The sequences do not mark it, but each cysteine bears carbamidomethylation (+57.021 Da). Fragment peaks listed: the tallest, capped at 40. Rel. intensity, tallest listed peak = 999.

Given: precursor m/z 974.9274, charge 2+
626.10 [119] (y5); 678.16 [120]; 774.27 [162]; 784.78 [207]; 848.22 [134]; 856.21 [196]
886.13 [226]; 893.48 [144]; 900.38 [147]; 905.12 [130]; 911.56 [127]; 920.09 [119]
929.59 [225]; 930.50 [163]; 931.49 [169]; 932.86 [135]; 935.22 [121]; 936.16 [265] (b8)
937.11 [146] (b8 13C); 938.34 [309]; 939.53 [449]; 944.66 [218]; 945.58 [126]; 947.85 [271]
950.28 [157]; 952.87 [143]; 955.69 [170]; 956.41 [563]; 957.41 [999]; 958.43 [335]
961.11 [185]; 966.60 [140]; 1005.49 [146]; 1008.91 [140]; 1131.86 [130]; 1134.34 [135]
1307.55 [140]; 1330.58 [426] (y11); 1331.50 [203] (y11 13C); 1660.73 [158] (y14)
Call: CKNTDPGYNCLPCPPR 0.90
Chemical formula: C80H125N25O26S3 | Theoretical neutral mass: 1947.8390 Da | Mass error: +0.7 ppm | Share of listed intensity explained: 15% | Bond coverage: 4 of 15 | Protein: Thrombospondin-1 (Thbs1, P35441) | Protein's organism: Mus musculus

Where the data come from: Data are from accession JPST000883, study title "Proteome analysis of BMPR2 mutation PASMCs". Source organism: Mus musculus. Conditions of this sample: material: pulmonary artery smooth muscle cells; treatment: hypoxia. Digestion of the proteins employed trypsin. The mass spectrometer used for acquisition was Orbitrap Fusion ETD. Fragment m/z values are accurate only to about 0.5.